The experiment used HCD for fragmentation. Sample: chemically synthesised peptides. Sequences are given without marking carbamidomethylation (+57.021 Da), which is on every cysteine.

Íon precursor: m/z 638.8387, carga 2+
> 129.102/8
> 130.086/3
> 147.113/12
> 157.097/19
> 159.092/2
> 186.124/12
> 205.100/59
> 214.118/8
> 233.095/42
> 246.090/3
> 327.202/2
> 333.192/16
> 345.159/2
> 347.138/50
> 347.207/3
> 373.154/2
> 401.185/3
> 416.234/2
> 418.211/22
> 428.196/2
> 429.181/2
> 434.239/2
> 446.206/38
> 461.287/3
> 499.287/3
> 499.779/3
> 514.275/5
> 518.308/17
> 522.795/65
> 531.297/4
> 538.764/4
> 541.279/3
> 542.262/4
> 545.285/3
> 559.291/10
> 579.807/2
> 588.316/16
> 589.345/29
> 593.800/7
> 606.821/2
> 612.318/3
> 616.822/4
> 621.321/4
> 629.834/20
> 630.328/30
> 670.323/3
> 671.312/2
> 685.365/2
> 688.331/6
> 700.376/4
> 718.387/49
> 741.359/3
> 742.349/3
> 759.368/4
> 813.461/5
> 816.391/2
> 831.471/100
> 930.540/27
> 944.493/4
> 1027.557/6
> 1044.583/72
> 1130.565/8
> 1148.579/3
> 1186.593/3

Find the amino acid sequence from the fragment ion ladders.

The precursor at m/z 638.8387 with charge 2+ has a neutral mass of 1275.663 Da.

We read the y series from the C-terminus, starting from water plus a proton (19.018):
y1 147.113: +128.095 = K
y2 333.192: +186.079 = W
y3 461.287: +128.095 = K
y4 518.308: +57.021 = G
y5 589.345: +71.037 = A
y6 718.387: +129.042 = E
y7 831.471: +113.084 = L/I
y8 930.540: +99.069 = V
y9 1044.583: +114.043 = N
The last y ion falls 232.09 short of MH+, which corresponds to a gap consistent with M + T

The b ions, taken from the N-terminus, build up from a proton (1.007):
b2 233.095: +232.088 = a gap consistent with M + T
b3 347.138: +114.043 = N
b4 446.206: +99.068 = V
b5 559.291: +113.085 = L/I
b6 688.331: +129.040 = E
b7 759.368: +71.037 = A
b8 816.391: +57.023 = G
b9 944.493: +128.102 = K
b10 1130.565: +186.072 = W
Delta mass, final b ion to full peptide (MH+ minus water): 128.09 = K

From these steps alone: [232.088]NVLEAGKWK. I and L are not distinguished.

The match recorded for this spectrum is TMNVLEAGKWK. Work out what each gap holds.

TM weighs 232.088, for the gap of 232.088.
Total: 1275.665 Da calculated, 1275.663 Da from the precursor.

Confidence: 0.99
Interpreted peaks:
| m/z | ion |
|---|---|
| 831.471 | y7 |
| 1044.583 | y9 |
| 522.795 | y9(2+) |
| 205.100 | a2 |
| 347.138 | b3 |
| 718.387 | y6 |
| 233.095 | b2 |
| 446.206 | b4 |
| 630.328 | precursor-NH3(2+) |
| 589.345 | y5 |
| 930.540 | y8 |
| 418.211 | a4 |
| 629.834 | precursor-H2O(2+) |
| 518.308 | y4 |
| 333.192 | y2 |
| 588.316 | y10(2+) |
| 186.124 | int(GK) |
| 147.113 | y1 |
| 559.291 | b5 |
| 214.118 | int(NV) |
| 1130.565 | b10 |
| 129.102 | y1-H2O |
| 1027.557 | y9-NH3 |
| 688.331 | b6 |
| 813.461 | y7-H2O |
| 700.376 | y6-H2O |
| 759.368 | b7 |
| 542.262 | b5-NH3 |
| 944.493 | b9 |
| 531.297 | a5 |
| 461.287 | y3 |
| 246.090 | int(MN) |
| 670.323 | b6-H2O |
| 541.279 | b5-H2O |
| 130.086 | y1-NH3 |
| 742.349 | b7-NH3 |
| 741.359 | b7-H2O |
| 345.159 | int(MNV) |
| 671.312 | b6-NH3 |
| 159.092 | immonium W |
| 327.202 | int(NVL) |
| 429.181 | b4-NH3 |
| 428.196 | b4-H2O |
| 816.391 | b8 |
| 579.807 | y10-NH3(2+) |